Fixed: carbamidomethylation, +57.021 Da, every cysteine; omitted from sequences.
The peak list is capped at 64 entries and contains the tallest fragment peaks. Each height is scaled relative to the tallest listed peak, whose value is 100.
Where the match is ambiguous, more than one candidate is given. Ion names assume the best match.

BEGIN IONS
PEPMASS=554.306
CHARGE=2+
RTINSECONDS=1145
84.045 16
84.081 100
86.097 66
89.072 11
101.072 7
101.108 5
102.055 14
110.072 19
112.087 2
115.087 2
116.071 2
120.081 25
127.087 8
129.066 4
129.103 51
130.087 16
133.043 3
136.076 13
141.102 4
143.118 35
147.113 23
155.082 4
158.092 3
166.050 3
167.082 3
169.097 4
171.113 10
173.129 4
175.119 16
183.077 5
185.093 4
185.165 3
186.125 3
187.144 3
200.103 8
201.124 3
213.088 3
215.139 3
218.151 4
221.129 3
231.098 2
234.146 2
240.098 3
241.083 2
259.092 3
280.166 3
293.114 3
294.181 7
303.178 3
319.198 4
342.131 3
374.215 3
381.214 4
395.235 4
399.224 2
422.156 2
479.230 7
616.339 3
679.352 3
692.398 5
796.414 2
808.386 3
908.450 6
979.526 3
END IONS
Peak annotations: y1 +K 147.113, y2 +F 294.181, y3 +T 395.235, y6 +PSI 692.398, y9 +GET 979.526, b2 +KG 186.125, y1-H2O 129.103, y1-NH3 130.087, b2-NH3 169.097, b8-H2O 796.414, a1 101.108, int TPSI 399.224, immonium E-H2O 84.045, immonium K-NH3 84.081, immonium L/I 86.097, immonium E 102.055, immonium F 120.081
Peptide: KGETPSITFK
Confidence: high
Mods: none | Elemental formula: C50H82N12O16 | Intensity explained: 58% | Residues whose order the peaks leave open: E3-T4, P5-I7

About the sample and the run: Proteins were cut into peptides with trypsin. Fragmentation: HCD.